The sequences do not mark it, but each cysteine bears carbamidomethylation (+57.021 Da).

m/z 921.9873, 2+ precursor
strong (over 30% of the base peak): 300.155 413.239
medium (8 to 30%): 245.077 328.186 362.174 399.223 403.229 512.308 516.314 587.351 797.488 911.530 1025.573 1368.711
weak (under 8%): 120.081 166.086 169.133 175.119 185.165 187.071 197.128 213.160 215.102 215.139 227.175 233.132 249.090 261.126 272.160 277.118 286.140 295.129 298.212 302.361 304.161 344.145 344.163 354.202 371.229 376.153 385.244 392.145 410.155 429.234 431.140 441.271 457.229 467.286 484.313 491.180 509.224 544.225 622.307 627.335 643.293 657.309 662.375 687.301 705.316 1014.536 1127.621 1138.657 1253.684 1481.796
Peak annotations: y(1)+ +R = 175.119; y(2)+ +E = 304.161; y(3)+ +V = 403.229; y(4)+ +I = 516.314; y(5)+ +A = 587.351; y(7)+ +PL = 797.488; y(8)+ +N = 911.530; y(9)+ +N = 1025.573; y(10)+ +L = 1138.657; y(11)+ +D = 1253.684; y(12)+ +D = 1368.711; y(13)+ +I = 1481.796; b(2)+ +LT = 215.139; b(3)+ +M(+15.99) = 362.174; b(6)+ +IDD = 705.316; b(2)-H2O+ = 197.128; b(3)-H2O+ = 344.163; b(6)-H2O+ = 687.301; int. LAI = 298.212; int. IDD = 344.145; int. M(+15.99)ID = 376.153; int. AIVE = 413.239; int. IDDL = 457.229; int. M(+15.99)IDD = 491.180
Top candidate: LTM(+15.99)IDDLNNPLAIVER
Posterior probability: 0.99
Close rivals: -
Monoisotopic mass: 1841.9557 Da | Cleavages seen: 13 of 15 | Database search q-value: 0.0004 | Residues whose order the peaks leave open: L1-T2, P10-L11

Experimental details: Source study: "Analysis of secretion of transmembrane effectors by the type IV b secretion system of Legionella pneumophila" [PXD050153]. In terms of species, the sample is from Legionella pneumophila. Protein digestion was performed with trypsin. Instrument: Q Exactive, HCD.